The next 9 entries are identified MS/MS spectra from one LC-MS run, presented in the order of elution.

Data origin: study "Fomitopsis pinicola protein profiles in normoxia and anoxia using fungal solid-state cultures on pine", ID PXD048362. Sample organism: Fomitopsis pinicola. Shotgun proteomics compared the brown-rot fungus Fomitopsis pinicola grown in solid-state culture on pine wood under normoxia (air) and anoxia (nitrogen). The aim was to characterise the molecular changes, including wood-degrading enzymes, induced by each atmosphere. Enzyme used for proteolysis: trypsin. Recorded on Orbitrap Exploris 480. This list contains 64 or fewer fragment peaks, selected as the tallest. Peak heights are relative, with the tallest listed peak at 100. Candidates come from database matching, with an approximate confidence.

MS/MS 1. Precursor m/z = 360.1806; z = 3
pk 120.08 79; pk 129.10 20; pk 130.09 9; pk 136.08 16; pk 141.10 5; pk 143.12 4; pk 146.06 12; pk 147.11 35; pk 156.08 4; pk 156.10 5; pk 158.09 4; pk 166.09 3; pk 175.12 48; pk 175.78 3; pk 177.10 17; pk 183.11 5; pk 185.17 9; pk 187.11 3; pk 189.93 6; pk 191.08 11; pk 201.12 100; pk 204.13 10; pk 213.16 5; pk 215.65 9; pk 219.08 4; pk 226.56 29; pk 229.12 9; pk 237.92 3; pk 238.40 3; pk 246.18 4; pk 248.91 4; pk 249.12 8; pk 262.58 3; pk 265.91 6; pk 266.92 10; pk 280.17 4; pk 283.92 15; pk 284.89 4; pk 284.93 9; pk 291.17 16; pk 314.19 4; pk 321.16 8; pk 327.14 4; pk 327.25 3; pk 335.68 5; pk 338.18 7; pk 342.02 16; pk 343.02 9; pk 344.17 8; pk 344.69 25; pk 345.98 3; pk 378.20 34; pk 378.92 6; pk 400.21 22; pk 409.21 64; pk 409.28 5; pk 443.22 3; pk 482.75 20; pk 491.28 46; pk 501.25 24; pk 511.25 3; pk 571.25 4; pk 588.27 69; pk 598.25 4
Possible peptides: {"GGFEEEVRR": 0.99}
Calculated mass: 1077.5203 Da
Measured neutral mass: 1077.520 Da
Annotation: 120.08 F immonium, 158.09 y1-NH3, 175.12 y1, 215.65 y3 2+, 280.17 y4 2+, 314.19 y2-NH3, 335.68 y5-H2O 2+, 344.69 y5 2+, 400.21 y6-H2O 2+, 409.21 y6 2+, 482.75 y7 2+

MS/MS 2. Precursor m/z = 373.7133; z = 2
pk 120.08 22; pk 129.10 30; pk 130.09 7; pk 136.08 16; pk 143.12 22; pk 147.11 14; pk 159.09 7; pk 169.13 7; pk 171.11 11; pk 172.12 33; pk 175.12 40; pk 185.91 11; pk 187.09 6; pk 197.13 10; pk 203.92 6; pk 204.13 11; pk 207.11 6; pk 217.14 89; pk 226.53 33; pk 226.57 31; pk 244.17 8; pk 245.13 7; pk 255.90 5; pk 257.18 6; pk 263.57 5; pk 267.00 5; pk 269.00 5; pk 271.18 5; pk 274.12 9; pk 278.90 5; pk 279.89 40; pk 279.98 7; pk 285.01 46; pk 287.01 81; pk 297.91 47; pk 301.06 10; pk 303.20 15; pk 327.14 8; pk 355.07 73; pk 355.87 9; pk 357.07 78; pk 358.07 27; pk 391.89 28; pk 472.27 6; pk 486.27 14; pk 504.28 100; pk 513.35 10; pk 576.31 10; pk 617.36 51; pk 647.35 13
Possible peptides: {"VASWVGK": 0.90}
Calculated mass: 745.4123 Da
Measured neutral mass: 745.412 Da
Annotation: 129.10 y1-H2O, 130.09 y1-NH3, 143.12 a2, 147.11 y1, 159.09 W immonium, 171.11 b2, 204.13 y2, 303.20 y3, 576.31 y5, 647.35 y6

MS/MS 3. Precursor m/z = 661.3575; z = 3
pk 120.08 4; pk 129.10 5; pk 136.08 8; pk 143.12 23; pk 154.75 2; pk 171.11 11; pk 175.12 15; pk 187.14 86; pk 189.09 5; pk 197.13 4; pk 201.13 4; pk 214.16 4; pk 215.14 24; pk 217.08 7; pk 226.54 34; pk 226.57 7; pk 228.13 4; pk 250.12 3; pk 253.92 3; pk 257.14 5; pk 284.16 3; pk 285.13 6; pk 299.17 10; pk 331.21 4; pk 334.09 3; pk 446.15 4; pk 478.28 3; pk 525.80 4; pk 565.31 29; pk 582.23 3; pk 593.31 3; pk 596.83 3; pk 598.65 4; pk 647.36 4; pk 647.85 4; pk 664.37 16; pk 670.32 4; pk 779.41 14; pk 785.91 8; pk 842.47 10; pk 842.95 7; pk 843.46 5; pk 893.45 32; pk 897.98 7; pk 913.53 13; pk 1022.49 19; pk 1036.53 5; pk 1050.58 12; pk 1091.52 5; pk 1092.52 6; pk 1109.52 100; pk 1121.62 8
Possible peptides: {"AVQLNYTAAHANLQQAIR": 0.99}
Calculated mass: 1981.0494 Da
Measured neutral mass: 1981.051 Da
Annotation: 136.08 Y immonium, 143.12 a2, 171.11 b2, 175.12 y1, 299.17 b3, 525.80 y9 2+, 596.83 y11 2+, 647.36 y12 2+, 647.85 y12 2+ iso1, 785.91 y14 2+, 897.98 y16-NH3 2+, 913.53 y8, 1050.58 y9, 1121.62 y10

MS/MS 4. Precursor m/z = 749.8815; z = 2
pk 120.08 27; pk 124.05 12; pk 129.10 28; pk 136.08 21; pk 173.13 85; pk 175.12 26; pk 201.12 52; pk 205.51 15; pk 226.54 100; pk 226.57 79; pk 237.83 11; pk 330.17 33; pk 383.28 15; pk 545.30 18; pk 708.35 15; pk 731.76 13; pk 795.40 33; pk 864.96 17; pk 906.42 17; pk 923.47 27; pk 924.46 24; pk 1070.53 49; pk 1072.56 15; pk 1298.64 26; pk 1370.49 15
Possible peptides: {"TVEVFQSYGLAER": 0.99}
Calculated mass: 1497.7464 Da
Measured neutral mass: 1497.748 Da
Annotation: 120.08 F immonium, 136.08 Y immonium, 173.13 a2, 175.12 y1, 201.12 b2, 330.17 b3, 545.30 y5, 795.40 y7, 923.47 y8, 1070.53 y9, 1298.64 y11

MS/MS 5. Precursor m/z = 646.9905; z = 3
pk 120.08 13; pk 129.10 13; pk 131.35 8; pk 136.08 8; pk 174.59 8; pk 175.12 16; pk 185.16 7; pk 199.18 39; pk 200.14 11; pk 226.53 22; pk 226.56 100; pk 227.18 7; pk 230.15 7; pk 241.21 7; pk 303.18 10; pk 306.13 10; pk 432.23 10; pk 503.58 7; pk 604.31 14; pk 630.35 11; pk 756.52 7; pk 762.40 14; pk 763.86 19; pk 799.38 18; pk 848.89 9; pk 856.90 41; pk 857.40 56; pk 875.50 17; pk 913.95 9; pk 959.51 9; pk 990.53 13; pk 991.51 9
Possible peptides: {"LIDAGFDIYVERDEQR": 0.90}
Calculated mass: 1937.9483 Da
Measured neutral mass: 1937.950 Da
Annotation: 120.08 F immonium, 136.08 Y immonium, 175.12 y1, 199.18 a2, 227.18 b2, 303.18 y2, 432.23 y3, 604.31 y9 2+, 763.86 y12 2+, 799.38 y13 2+, 856.90 y14 2+, 857.40 y14 2+ iso1

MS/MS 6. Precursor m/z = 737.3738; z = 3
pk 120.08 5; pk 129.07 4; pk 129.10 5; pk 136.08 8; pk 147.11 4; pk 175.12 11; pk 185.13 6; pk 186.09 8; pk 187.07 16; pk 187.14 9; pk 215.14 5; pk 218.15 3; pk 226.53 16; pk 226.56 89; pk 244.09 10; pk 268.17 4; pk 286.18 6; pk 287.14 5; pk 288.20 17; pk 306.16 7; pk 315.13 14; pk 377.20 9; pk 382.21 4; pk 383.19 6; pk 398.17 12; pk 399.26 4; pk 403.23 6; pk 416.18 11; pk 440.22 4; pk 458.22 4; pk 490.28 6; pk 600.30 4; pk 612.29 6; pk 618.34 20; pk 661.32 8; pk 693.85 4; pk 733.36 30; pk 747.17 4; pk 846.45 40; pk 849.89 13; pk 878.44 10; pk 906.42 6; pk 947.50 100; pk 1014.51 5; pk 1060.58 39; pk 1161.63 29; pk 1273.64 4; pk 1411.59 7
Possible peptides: {"LATLISQYPGDDVYRDDLR": 0.90}
Calculated mass: 2209.1015 Da
Measured neutral mass: 2209.100 Da
Annotation: 136.08 Y immonium, 175.12 y1, 185.13 b2, 268.17 b3-H2O, 286.18 b3, 288.20 y2, 399.26 b4, 403.23 y3, 612.29 y10 2+, 849.89 y14 2+, 906.42 y15 2+

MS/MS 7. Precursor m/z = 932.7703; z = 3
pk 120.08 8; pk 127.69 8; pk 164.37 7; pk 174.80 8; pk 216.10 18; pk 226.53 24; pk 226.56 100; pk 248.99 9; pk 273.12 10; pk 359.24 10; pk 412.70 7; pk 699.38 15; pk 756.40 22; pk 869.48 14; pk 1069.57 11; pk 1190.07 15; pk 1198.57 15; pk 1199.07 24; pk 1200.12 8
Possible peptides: {"TNGQPDWQNSHFTDVEALGPQDLAR": 0.90}
Calculated mass: 2795.2899 Da
Measured neutral mass: 2795.289 Da
Annotation: 120.08 F immonium, 216.10 b2, 273.12 b3, 359.24 y3, 699.38 y6, 756.40 y7, 869.48 y8, 1069.57 y10, 1190.07 y21-NH3 2+, 1198.57 y21 2+, 1199.07 y21 2+ iso1

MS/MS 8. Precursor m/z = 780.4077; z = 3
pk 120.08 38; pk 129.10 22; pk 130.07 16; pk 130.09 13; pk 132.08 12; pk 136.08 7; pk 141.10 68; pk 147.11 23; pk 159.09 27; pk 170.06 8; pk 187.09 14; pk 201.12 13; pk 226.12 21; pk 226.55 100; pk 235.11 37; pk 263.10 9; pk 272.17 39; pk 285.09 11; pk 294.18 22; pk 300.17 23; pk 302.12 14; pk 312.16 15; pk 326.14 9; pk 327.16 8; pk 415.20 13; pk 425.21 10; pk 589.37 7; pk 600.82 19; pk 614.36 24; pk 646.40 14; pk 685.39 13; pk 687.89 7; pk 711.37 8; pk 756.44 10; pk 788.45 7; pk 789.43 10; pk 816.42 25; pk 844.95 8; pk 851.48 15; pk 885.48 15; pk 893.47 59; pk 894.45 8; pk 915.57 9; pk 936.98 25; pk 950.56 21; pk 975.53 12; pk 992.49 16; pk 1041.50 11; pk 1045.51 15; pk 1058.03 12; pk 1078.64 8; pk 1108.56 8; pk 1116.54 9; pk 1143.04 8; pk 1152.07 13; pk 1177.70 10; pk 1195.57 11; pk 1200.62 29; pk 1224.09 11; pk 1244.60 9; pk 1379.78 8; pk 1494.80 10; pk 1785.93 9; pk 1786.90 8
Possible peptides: {"EVTVPQGSALIQAC[Carbamidomethyl]EAAGATIPR": 0.90}
Calculated mass: 2338.1951 Da
Measured neutral mass: 2338.201 Da
Annotation: 201.12 a2, 272.17 y2, 312.16 b3-H2O, 614.36 y6, 685.39 y7, 711.37 b7, 756.44 y8, 885.48 y9, 1045.51 y10, 1116.54 y11, 1244.60 y12

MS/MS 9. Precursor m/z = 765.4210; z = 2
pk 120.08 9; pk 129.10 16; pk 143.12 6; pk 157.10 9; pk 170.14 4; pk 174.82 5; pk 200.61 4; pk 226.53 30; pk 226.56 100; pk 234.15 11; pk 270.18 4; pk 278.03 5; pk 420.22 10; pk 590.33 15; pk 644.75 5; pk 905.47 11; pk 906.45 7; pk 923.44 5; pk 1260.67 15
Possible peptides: {"GVLGGGALDTVGIWSK": 0.90}
Calculated mass: 1528.8249 Da
Measured neutral mass: 1528.827 Da
Annotation: 129.10 a2, 157.10 b2, 234.15 y2, 270.18 b3, 420.22 y3, 590.33 y5, 905.47 y8